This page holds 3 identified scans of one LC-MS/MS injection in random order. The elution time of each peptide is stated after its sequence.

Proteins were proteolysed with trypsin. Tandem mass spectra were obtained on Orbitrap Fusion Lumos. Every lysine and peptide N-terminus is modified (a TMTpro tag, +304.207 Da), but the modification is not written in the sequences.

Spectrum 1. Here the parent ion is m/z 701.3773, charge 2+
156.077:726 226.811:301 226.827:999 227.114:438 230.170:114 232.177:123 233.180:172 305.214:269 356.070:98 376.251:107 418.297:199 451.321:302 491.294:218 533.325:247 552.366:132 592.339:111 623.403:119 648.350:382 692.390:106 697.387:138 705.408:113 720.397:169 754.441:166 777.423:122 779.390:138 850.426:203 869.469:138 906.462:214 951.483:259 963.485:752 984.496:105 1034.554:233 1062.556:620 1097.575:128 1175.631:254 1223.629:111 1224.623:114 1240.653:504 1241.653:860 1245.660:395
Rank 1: WTQGEGVIAH
Est. probability: 0.99
Explained peaks: 156.077: y1; 227.114: y2; 305.214: whole tag; 491.294: b1; 592.339: b2; 720.397: b3; 777.423: b4; 906.462: b5; 963.485: b6; 1034.554: a7; 1062.556: b7; 1175.631: b8
RT: 56.7 min

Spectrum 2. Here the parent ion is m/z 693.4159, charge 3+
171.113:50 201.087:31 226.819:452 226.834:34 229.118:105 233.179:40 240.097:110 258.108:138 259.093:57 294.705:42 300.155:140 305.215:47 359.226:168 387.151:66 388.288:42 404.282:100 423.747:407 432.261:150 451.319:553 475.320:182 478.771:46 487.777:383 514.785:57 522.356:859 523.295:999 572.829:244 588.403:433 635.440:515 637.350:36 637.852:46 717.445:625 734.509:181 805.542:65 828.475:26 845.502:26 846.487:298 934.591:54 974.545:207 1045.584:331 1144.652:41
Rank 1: VALEEQAVEAVLAK
Est. probability: 0.99
Explained peaks: 171.113: internal AV; 201.087: internal EA; 229.118: internal VE; 240.097: internal EQ-H2O; 258.108: internal EQ; 259.093: internal EE; 300.155: internal AVE; 305.215: whole tag; 387.151: internal EEQ; 404.282: b1; 451.319: y1; 475.320: b2; 522.356: y2; 588.403: b3; 635.440: y3; 717.445: b4; 734.509: y4; 805.542: y5; 828.475: b5-H2O; 846.487: b5; 934.591: y6; 974.545: b6; 1045.584: b7; 1144.652: b8
RT: 88.0 min

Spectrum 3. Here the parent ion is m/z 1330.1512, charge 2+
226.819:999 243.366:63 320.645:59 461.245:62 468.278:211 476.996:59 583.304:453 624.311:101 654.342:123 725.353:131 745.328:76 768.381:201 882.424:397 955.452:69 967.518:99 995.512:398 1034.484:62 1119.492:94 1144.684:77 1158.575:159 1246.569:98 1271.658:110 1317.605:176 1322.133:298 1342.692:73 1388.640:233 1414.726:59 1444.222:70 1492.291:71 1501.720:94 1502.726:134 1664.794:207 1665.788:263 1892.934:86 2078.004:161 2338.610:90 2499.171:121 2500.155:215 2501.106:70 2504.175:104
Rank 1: YDANNIYLAAQYTQ[Deamidated]TYNATR
Est. probability: 0.95
Explained peaks: 461.245: y4; 468.278: b1; 583.304: b2; 624.311: y5; 654.342: b3; 725.353: y6; 768.381: b4; 882.424: b5; 955.452: y8; 967.518: a6; 995.512: b6; 1158.575: b7; 1246.569: y10; 1271.658: b8; 1317.605: y11; 1342.692: b9; 1388.640: y12; 1501.720: y13; 1502.726: y13 M+1; 1664.794: y14; 1665.788: y14 M+1
RT: 74.2 min